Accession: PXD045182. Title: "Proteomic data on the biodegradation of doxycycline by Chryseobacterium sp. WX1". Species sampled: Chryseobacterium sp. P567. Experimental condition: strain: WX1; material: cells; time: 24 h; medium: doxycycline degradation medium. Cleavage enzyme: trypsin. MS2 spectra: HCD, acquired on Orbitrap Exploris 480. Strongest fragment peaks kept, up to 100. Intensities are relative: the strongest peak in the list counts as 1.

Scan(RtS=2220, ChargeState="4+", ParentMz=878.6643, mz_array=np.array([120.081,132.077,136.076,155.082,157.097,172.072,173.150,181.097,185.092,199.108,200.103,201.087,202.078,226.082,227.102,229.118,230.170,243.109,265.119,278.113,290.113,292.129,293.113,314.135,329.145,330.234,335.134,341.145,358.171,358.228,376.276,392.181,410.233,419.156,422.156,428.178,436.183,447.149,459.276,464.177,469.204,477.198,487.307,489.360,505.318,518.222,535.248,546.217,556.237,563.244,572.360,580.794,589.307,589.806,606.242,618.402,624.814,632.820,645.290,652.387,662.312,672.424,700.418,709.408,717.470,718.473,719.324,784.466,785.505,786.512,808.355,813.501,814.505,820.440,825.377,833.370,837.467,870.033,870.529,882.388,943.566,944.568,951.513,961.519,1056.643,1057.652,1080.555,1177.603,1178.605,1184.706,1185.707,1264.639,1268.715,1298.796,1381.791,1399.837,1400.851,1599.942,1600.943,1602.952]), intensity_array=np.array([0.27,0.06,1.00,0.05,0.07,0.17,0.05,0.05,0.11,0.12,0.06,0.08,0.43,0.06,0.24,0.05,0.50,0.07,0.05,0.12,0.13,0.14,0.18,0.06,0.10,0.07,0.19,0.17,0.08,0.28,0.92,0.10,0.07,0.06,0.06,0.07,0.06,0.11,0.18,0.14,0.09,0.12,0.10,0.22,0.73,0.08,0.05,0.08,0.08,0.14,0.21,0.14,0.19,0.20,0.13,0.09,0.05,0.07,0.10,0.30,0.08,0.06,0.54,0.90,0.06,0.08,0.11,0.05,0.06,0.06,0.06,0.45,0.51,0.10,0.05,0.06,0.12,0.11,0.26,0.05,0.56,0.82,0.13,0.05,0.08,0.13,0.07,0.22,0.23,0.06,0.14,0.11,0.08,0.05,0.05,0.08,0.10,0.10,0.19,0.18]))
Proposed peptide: GNYEVVYNPSYEELYQAEVSPENQGFEK(tmt)
Match confidence: 0.99
Formula: C155[13C]4H228N35[15N]O54; Calculated mass: 3510.6306 Da; Mass error: -0.7 ppm; Share of listed intensity explained: 50%; Backbone bonds with an ion: 15 of 27; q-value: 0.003; Stretches of unproven order: G1-N2, N8-V19
Peak labels:
y(1) +K(tmt): 376.276
y(2) +E: 505.318
y(3) +F: 652.387
y(4) +G: 709.408
y(5) +Q: 837.467
y(6) +N: 951.513
y(7) +E: 1080.555
y(8) +P: 1177.603
y(8)²⁺: 589.307
y(9) +S: 1264.639
y(9)²⁺: 632.820
b(2) +GN: 172.072
b(3) +Y: 335.134
b(4) +E: 464.177
b(5) +V: 563.244
b(6) +V: 662.312
b(7) +Y: 825.377
y(2)-H2O: 487.307
y(5)-NH3: 820.440
y(5)-H2O²⁺: 410.233
y(8)-NH3²⁺: 580.794
b(4)-NH3: 447.149
b(5)-NH3: 546.217
b(6)-NH3: 645.290
b(7)-NH3: 808.355
a(4): 436.183
a(5): 535.248
internal SPE: 314.135
internal QAE: 329.145
internal PEN: 341.145
internal YEV: 392.181
internal YEE: 422.156
internal SPEN: 428.178
internal PENQ: 469.204
internal PSYE: 477.198
internal PSYEE: 606.242
internal PSYEEL: 719.324
F immonium: 120.081
Y immonium: 136.076
tag ion: 230.170
y(8)²⁺ iso1: 589.806
y(8) iso1: 1178.605